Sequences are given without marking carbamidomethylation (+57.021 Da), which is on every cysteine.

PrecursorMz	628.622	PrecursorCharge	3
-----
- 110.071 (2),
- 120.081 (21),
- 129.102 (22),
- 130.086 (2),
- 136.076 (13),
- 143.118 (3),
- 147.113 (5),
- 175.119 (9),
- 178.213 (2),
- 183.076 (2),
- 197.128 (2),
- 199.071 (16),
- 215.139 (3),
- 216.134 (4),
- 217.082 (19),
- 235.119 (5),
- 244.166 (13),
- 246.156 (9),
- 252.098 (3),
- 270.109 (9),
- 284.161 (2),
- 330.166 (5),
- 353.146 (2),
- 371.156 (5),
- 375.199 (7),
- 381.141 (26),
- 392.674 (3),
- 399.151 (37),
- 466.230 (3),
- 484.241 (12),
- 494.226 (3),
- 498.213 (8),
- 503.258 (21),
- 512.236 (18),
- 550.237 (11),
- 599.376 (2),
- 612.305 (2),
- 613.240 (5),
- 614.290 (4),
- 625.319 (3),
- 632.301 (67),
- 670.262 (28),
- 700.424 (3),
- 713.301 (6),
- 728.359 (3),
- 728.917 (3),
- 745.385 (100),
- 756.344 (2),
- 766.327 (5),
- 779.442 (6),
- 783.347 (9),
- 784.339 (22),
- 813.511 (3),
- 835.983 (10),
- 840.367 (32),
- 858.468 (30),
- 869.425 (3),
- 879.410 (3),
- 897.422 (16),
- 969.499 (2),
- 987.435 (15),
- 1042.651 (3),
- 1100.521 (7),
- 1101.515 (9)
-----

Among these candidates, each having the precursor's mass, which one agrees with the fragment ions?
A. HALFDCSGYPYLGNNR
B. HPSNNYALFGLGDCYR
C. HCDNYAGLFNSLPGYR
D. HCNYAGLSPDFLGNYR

Option: B; peptide: HPSNNYALFGLGDCYR. Matched b and y fragment ions: 1 for A, 16 for B, 2 for C and 1 for D.

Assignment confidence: 99%
Peak identities: y7 = 840.37, y5 = 670.26, b7 = 784.34, immonium F = 120.08, b8 = 897.42, y8 = 987.44, immonium Y = 136.08, b5 = 550.24, y1 = 175.12, y6 = 783.35, b10 = 1101.52, y3 = 498.21, int. FGLG = 375.20, y9 = 1100.52, b6 = 713.30, y4 = 613.24, b2 = 235.12, b7-H2O = 766.33, b8-H2O = 879.41, y8(2+) = 494.23, b7(2+) = 392.67, a8 = 869.43, immonium H = 110.07, a7 = 756.34